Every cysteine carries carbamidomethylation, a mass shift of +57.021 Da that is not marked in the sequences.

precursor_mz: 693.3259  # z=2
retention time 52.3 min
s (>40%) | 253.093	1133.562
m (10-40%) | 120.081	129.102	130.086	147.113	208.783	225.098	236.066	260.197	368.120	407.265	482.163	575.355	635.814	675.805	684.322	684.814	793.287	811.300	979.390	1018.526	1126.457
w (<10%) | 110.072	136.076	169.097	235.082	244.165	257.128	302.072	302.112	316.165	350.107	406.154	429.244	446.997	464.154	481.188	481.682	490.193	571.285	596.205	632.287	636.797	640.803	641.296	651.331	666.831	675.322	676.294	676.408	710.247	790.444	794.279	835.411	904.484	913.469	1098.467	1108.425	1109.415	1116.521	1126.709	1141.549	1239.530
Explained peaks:
* 253.093 = b2
* 1133.562 = y10
* 575.355 = y5
* 684.814 = precursor-NH3^2+
* 147.113 = y1
* 120.081 = imm F
* 260.197 = y2
* 368.120 = b3
* 684.322 = precursor-H2O^2+
* 129.102 = y1-H2O
* 225.098 = a2
* 811.300 = b7
* 1126.457 = b10
* 979.390 = b9
* 1018.526 = y9
* 635.814 = y11^2+
* 407.265 = y3
* 130.086 = y1-NH3
* 793.287 = b7-H2O
* 482.163 = b4
* 794.279 = b7-NH3
* 316.165 = internal PAF
* 1239.530 = b11
* 710.247 = b6
* 790.444 = y7
* 904.484 = y8
* 235.082 = b2-H2O
* 676.408 = y6
* 596.205 = b5
* 1116.521 = y10-NH3
* 169.097 = internal PA
* 110.072 = imm H
* 350.107 = b3-H2O
* 406.154 = b7^2+
* 481.682 = b9-NH3^2+
* 481.188 = b9-H2O^2+
* 1109.415 = b10-NH3
* 1108.425 = b10-H2O
* 490.193 = b9^2+
* 464.154 = b4-H2O
Top hit: DHDNNNTPAFLK [firm, 99%]
Precursor error: +0.1 ppm; Explained intensity: 82%; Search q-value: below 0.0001; Stretches of unproven order: P8-A9

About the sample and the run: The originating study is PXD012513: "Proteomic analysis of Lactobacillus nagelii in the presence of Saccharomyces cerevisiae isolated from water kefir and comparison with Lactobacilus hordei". Recorded for this sample: organism: Liquorilactobacillus hordei; strain: TMW 1.1822; material: whole culture cells; treatment: none (single culture); time: 10 hour; medium: water kefir medium. Protease: trypsin. Instrument: Q Exactive HF, HCD.